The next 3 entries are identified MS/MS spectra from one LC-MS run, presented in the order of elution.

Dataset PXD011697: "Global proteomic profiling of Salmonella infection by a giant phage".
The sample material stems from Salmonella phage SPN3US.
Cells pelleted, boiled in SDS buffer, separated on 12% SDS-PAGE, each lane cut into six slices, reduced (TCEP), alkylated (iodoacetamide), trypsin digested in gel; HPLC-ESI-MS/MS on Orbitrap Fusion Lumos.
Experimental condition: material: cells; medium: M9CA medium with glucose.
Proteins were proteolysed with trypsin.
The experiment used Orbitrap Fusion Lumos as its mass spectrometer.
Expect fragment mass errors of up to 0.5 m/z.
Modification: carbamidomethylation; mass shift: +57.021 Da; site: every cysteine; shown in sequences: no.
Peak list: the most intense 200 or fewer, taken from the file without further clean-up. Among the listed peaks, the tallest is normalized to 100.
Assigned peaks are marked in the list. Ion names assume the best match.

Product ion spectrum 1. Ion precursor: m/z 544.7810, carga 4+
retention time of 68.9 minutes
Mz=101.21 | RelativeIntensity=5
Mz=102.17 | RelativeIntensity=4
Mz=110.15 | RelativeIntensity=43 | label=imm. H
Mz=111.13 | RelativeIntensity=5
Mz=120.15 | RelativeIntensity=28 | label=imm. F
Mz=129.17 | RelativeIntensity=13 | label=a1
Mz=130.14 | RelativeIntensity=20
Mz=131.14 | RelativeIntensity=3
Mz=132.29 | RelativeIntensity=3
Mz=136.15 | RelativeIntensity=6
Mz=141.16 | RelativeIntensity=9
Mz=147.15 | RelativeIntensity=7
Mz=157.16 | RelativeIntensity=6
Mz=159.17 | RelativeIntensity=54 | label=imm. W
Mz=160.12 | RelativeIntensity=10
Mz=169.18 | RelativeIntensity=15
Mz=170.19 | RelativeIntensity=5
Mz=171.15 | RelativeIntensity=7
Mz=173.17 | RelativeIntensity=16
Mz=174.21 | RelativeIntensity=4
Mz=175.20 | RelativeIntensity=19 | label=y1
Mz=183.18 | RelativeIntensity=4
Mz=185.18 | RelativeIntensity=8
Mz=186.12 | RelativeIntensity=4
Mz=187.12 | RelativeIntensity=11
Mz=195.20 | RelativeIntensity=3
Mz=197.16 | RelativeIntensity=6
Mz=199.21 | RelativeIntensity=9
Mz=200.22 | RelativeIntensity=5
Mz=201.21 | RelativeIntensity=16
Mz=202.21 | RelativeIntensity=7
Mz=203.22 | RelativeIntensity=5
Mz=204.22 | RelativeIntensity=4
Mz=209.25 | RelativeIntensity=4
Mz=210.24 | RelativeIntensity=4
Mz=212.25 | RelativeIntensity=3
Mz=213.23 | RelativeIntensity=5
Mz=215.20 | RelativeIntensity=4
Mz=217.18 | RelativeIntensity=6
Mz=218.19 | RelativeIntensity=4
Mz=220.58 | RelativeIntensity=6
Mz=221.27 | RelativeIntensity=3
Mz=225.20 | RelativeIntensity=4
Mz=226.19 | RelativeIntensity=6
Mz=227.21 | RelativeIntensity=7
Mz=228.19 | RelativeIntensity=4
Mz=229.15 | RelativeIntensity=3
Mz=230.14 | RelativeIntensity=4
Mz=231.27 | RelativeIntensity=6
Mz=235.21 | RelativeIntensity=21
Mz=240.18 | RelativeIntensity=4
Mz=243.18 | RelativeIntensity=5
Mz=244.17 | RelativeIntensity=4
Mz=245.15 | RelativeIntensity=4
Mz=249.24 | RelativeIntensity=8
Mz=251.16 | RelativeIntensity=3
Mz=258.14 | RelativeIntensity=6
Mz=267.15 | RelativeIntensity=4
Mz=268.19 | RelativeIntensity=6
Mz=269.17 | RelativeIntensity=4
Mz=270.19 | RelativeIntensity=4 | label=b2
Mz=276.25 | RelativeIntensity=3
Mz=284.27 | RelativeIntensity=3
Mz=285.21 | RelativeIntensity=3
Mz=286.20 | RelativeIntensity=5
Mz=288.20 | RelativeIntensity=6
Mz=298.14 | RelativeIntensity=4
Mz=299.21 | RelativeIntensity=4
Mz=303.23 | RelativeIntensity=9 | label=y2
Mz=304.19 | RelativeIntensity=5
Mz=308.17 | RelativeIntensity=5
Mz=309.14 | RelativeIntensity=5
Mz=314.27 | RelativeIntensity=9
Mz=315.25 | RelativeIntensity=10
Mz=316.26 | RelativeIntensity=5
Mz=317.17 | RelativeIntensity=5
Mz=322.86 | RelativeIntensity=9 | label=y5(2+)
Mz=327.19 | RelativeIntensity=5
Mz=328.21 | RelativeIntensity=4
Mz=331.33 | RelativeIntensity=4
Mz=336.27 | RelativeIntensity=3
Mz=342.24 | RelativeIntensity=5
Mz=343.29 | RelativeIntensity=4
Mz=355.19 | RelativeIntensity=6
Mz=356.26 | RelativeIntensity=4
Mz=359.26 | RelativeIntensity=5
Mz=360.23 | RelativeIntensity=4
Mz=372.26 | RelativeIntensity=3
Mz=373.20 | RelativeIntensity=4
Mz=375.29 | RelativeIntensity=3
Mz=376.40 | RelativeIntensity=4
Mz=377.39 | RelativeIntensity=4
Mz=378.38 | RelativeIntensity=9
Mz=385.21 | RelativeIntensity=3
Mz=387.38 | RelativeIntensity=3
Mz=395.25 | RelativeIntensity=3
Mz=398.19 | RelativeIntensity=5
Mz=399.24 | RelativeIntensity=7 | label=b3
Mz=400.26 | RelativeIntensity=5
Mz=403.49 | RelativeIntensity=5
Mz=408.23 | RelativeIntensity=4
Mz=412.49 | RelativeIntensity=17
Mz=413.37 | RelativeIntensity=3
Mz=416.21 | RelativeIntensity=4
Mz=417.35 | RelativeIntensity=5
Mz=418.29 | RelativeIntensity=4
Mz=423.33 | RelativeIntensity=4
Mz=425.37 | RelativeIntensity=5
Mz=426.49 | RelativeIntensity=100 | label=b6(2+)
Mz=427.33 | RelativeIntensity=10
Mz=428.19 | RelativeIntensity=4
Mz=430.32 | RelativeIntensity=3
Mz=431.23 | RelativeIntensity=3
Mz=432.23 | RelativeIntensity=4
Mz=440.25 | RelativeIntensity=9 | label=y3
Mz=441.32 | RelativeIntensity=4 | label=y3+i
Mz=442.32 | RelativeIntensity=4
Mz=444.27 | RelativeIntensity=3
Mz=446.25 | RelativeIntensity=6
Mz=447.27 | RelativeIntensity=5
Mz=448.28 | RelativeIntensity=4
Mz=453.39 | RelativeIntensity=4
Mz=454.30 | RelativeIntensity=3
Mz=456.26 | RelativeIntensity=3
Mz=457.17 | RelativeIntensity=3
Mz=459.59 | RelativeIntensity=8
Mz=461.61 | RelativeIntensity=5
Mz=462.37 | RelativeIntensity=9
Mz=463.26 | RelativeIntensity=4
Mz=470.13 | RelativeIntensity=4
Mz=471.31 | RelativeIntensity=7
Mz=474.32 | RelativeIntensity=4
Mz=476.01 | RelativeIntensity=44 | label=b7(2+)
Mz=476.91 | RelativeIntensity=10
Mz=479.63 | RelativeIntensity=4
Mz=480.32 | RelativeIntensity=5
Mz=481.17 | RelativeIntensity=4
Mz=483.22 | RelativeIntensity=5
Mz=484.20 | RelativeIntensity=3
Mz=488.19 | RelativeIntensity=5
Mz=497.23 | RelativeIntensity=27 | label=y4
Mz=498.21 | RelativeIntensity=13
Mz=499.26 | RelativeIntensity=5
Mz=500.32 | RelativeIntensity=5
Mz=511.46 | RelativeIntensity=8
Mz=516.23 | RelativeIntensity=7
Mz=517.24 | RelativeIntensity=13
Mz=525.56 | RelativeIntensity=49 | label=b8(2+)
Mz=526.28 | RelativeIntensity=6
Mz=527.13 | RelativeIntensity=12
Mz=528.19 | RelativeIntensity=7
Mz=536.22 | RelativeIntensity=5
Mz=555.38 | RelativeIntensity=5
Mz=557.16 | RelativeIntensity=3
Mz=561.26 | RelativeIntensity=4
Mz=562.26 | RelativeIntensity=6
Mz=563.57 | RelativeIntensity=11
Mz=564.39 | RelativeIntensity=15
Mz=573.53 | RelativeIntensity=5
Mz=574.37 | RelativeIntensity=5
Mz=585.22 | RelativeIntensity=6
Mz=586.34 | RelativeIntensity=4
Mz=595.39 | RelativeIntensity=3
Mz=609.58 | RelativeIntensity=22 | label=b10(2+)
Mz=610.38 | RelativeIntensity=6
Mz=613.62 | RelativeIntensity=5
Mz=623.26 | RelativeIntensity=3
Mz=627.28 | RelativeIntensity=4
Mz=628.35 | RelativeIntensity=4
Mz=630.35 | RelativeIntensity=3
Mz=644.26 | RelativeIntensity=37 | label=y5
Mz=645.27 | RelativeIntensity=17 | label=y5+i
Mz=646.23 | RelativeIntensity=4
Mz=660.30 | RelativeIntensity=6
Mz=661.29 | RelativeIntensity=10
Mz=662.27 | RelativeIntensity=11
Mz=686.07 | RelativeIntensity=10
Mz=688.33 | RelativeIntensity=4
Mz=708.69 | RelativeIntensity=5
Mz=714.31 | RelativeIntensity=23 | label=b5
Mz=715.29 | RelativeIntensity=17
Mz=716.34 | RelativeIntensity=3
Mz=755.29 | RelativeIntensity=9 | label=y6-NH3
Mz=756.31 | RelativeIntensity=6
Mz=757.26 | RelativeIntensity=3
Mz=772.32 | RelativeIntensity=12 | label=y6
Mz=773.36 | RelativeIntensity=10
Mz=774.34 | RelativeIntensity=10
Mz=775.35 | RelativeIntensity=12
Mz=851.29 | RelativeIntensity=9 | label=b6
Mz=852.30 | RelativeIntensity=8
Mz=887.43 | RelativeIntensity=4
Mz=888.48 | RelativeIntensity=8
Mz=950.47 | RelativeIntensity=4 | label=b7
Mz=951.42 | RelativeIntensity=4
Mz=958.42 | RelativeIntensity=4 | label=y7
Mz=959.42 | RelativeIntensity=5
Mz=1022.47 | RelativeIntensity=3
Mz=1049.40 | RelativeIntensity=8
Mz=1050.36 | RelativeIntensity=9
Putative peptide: RIEWEHVVPAWQFGHQR with an M+1 precursor
Est. probability: 99%
PTMs: none | Calculated monoisotopic mass: 2174.0922 Da | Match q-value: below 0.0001

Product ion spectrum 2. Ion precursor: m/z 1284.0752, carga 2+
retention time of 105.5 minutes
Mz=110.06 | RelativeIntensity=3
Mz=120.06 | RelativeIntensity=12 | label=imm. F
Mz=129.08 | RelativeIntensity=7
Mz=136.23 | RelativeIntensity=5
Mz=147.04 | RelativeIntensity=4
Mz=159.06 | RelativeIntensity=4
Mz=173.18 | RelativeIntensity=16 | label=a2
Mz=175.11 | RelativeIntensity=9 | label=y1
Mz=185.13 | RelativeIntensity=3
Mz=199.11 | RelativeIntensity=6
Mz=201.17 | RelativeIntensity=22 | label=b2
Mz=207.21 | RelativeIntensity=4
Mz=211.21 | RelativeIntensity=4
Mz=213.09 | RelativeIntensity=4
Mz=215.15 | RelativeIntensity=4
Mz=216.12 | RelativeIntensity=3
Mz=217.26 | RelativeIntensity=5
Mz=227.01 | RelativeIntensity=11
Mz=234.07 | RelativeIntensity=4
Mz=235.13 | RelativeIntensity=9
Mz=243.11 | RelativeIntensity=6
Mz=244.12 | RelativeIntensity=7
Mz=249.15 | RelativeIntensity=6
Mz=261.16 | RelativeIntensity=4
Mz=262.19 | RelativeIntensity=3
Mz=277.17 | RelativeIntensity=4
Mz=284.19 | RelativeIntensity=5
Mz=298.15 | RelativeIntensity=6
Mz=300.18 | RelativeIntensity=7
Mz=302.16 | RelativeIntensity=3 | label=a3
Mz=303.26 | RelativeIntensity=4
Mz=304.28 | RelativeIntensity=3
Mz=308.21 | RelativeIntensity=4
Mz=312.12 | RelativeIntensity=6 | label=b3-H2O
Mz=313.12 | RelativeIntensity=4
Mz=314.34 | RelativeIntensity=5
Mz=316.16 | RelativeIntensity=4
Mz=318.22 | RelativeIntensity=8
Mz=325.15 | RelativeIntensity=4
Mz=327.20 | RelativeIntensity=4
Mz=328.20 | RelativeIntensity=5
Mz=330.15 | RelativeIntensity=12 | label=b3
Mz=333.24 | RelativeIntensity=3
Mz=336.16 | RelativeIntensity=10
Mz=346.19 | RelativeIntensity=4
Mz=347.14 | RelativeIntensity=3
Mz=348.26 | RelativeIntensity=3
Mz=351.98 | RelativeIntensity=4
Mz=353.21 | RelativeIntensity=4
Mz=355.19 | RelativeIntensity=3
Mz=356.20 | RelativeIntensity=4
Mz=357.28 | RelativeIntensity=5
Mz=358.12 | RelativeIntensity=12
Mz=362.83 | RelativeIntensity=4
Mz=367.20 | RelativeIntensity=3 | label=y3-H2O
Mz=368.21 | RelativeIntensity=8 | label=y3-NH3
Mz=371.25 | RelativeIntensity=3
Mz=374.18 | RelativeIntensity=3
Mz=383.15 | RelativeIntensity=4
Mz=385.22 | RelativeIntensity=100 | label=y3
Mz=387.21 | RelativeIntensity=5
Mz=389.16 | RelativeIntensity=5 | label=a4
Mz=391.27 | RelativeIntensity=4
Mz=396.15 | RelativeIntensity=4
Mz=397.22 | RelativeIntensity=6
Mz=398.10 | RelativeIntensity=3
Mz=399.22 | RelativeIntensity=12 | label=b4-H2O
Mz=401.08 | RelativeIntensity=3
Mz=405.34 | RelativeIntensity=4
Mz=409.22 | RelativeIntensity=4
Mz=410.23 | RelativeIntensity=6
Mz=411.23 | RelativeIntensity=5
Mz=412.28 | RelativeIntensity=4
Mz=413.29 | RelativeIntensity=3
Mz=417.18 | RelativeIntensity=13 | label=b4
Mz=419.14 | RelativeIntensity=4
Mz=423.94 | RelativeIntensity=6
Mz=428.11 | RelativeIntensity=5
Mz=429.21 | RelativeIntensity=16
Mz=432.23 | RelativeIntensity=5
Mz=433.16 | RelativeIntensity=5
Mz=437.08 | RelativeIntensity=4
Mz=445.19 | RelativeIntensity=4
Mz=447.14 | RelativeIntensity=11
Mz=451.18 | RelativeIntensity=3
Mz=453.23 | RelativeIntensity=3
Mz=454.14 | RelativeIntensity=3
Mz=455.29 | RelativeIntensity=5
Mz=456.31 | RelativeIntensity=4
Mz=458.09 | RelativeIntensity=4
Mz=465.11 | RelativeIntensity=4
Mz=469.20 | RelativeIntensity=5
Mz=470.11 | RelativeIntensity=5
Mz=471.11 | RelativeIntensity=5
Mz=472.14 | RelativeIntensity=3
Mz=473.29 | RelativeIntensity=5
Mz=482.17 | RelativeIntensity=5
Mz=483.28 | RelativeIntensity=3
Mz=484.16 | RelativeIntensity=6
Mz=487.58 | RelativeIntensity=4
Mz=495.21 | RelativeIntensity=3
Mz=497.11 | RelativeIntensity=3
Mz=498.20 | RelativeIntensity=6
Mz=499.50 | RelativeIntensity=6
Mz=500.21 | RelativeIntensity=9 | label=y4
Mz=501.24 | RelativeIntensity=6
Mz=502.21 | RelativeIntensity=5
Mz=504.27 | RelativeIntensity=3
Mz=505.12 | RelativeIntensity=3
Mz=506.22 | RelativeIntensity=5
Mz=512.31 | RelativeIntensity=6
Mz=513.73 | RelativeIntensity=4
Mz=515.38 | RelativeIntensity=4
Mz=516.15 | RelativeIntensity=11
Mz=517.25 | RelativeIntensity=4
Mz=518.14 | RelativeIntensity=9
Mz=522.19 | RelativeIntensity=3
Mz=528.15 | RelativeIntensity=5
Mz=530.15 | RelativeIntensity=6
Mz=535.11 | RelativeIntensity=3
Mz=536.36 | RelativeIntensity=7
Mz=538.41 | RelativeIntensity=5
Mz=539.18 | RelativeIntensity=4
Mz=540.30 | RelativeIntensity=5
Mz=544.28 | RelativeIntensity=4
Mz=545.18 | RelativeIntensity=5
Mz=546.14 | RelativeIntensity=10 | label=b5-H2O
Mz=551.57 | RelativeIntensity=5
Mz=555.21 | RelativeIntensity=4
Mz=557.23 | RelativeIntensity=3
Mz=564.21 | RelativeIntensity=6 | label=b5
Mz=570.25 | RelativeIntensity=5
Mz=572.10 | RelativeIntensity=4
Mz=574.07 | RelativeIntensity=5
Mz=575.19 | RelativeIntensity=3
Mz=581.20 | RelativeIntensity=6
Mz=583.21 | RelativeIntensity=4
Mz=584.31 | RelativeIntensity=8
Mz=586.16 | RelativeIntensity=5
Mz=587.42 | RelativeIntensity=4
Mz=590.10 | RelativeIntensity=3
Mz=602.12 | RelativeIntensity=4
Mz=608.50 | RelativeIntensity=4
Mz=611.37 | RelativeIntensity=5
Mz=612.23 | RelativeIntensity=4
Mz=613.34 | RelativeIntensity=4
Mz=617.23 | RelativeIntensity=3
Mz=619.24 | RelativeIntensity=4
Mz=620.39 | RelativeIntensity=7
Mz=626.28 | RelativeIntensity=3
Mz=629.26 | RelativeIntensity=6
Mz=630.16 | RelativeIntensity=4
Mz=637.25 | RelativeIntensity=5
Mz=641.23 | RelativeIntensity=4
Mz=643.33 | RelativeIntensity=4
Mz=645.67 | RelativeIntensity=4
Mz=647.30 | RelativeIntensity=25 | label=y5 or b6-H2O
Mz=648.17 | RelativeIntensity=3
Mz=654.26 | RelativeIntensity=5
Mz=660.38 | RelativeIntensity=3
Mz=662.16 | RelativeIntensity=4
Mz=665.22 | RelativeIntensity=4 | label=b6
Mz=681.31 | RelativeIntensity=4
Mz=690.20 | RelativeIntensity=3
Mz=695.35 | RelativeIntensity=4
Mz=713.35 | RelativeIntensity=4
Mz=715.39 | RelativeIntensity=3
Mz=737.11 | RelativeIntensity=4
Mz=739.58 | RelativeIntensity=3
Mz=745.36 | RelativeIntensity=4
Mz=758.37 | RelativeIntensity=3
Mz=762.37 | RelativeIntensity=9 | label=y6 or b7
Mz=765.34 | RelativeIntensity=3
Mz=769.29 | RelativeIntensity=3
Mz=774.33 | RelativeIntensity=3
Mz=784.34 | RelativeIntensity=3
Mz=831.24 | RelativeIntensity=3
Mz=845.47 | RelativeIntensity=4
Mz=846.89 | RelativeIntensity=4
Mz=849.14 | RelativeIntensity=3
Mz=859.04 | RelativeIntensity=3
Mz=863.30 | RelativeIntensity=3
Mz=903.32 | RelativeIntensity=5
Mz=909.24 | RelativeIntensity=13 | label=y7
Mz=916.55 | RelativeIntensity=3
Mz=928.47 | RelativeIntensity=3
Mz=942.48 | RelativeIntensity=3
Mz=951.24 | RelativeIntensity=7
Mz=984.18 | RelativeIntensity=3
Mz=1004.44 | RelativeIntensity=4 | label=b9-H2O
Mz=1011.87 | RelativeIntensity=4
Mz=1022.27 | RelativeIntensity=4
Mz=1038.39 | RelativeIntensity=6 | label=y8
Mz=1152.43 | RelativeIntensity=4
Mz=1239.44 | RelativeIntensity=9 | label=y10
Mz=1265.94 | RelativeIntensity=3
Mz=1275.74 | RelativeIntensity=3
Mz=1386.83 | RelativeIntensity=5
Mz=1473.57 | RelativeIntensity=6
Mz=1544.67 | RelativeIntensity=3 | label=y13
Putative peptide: SLESFTPEMASFSNEFDFDPLR with an M+1 precursor
Est. probability: 99%
PTMs: none | Calculated monoisotopic mass: 2565.1370 Da | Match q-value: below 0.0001

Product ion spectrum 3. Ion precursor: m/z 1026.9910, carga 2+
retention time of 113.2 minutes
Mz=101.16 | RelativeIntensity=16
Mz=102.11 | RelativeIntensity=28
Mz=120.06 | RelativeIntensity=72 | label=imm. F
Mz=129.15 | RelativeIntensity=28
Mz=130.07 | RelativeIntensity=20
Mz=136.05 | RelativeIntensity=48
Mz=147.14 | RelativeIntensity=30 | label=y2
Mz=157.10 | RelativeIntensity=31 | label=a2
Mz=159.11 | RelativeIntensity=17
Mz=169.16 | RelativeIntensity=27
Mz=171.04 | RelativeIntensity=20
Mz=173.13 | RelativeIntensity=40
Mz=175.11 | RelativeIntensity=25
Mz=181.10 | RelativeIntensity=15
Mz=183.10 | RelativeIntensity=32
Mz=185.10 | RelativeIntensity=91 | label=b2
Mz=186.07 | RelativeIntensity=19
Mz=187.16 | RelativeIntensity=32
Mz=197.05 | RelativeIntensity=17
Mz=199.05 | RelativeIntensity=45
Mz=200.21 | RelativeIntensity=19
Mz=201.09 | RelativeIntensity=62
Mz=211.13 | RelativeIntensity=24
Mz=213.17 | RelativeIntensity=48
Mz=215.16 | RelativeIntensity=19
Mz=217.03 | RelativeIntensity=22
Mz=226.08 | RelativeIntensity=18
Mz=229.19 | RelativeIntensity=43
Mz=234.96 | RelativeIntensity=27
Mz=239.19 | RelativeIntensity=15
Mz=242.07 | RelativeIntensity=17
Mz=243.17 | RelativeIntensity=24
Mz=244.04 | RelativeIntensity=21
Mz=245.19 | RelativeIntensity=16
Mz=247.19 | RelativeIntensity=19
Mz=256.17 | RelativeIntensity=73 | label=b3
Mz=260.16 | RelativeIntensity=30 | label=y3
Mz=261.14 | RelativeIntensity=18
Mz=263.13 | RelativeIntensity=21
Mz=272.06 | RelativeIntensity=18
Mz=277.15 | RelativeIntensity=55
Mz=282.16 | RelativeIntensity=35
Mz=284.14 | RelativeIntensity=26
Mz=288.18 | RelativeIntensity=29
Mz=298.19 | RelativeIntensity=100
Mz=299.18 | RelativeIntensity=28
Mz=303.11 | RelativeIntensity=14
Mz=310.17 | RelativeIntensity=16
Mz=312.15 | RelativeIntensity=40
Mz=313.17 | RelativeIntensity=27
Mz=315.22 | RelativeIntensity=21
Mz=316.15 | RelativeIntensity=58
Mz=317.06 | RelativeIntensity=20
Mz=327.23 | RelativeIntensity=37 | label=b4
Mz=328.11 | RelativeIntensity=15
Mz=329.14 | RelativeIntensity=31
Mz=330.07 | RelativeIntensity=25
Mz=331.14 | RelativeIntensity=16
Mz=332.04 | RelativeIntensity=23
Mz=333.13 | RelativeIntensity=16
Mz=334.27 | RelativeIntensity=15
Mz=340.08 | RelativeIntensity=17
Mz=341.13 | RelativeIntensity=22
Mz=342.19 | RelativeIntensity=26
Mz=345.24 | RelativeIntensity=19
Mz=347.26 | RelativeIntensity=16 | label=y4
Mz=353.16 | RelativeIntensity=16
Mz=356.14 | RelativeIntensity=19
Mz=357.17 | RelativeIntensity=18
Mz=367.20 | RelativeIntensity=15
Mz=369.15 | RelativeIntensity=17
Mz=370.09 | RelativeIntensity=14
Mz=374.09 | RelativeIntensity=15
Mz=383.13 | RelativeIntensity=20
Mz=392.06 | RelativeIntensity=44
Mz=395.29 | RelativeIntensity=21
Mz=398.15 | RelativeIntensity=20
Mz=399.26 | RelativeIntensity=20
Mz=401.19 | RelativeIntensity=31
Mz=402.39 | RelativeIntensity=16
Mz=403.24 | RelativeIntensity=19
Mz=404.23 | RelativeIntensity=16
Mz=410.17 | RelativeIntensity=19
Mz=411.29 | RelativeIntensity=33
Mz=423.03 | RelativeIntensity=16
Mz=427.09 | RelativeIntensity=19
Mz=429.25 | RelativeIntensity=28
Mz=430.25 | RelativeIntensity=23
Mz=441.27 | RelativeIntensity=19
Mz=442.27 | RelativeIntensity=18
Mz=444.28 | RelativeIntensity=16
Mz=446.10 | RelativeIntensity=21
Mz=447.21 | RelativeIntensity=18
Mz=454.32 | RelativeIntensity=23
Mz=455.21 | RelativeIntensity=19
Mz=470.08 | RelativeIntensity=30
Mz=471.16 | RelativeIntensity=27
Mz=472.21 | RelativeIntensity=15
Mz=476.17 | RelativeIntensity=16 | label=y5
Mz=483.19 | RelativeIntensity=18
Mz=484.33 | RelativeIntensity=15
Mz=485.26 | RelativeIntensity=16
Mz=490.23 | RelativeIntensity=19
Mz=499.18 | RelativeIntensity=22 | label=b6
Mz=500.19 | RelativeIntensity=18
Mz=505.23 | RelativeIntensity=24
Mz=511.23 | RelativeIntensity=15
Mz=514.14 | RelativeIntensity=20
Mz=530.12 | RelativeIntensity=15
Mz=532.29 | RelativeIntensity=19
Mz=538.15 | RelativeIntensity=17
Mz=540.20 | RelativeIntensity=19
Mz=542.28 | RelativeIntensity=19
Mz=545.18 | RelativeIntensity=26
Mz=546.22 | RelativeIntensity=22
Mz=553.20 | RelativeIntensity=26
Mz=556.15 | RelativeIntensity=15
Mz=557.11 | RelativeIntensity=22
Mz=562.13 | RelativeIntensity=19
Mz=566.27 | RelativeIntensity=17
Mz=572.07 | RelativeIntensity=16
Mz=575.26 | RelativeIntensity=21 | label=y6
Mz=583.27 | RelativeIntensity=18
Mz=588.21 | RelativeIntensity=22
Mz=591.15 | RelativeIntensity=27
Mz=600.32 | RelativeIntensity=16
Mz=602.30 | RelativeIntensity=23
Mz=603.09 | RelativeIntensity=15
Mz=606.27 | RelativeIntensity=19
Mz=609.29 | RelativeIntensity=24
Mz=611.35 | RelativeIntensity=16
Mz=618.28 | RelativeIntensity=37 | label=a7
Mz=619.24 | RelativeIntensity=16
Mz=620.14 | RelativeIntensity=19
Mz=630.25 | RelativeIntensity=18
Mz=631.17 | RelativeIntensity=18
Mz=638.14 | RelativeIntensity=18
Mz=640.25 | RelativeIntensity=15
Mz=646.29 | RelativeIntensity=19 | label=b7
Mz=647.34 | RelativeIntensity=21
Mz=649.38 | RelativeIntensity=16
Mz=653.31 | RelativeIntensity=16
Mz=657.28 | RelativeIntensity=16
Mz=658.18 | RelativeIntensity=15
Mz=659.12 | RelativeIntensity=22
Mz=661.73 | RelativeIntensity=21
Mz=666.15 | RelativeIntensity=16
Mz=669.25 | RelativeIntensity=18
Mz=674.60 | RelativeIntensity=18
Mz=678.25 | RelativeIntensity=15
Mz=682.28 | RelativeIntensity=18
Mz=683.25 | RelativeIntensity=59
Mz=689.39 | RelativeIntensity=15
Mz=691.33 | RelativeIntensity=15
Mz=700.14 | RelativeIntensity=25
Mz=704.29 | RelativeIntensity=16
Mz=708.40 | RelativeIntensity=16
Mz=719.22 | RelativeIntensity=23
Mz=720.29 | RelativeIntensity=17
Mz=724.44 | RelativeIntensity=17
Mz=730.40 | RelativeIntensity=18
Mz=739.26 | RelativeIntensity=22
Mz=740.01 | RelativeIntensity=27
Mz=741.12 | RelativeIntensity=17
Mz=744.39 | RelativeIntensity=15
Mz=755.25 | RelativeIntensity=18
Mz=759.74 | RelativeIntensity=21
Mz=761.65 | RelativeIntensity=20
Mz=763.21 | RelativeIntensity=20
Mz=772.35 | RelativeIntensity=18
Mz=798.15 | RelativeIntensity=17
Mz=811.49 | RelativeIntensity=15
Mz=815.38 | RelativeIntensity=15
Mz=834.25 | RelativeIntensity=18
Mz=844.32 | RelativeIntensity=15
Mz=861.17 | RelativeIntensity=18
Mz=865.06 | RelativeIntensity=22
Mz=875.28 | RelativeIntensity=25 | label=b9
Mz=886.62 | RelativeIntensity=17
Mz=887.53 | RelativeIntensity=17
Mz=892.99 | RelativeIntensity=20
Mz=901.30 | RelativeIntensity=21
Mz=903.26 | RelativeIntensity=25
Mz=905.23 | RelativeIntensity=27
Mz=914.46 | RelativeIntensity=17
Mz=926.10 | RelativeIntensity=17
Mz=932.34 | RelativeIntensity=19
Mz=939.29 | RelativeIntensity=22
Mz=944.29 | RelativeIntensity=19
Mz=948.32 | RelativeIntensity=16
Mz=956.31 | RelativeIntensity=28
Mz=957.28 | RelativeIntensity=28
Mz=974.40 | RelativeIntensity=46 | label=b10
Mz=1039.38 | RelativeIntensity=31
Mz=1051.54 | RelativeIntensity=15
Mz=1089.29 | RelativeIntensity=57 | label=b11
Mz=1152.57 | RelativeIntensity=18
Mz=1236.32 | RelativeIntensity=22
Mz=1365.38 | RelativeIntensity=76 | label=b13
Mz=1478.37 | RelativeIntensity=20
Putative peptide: ALAAN[Deamidated]GFNDVDFEIVESIAG
Est. probability: 95%
PTMs: deamidation on N5 | Calculated monoisotopic mass: 2051.9688 Da | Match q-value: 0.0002 | Source protein: SH3 fold domain-containing protein (SPN3US_0017, G5DEB0)